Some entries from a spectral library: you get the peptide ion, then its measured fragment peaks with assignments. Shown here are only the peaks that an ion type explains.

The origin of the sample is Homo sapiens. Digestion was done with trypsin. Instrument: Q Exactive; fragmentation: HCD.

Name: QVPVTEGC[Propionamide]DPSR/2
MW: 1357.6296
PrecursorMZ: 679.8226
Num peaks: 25
101.071 7 a1
102.056 7 imm E
169.134 55 internal VP-CO
175.119 20 y1
183.113 45 internal VT-H2O
185.092 7 internal PS
197.129 29 internal VP
200.140 89 a2
201.123 9 internal VT
203.103 7 internal TE-CO
210.124 21 b2-H2O
211.109 5 b2-NH3
213.087 6 internal DP
228.134 22 b2
231.098 7 internal TE
298.176 12 internal PVT
308.161 5 b3-NH3
359.204 80 y3
557.256 7 y10-H2O^2
566.260 22 y10^2
705.301 30 y6
834.342 18 y7
935.391 65 y8
1034.468 12 y9
1131.512 100 y10
Estimated probability: 0.99

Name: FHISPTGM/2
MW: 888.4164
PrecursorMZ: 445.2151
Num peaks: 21
70.066 100 imm P
74.061 9 imm T
86.097 79 imm L/I
104.053 31 imm M
110.071 22 imm H
120.081 53 imm F
150.058 56 y1
159.076 16 internal TG
171.113 17 internal PT-CO
181.097 21 internal PT-H2O
199.108 13 internal PT
201.124 5 internal IS
207.080 27 y2
223.155 4 internal HI-CO
251.150 5 internal HI
257.140 5 a2
285.134 45 b2
338.180 4 internal HIS
398.219 23 b3
467.240 4 b4-H2O
485.249 17 b4
Estimated probability: 0.98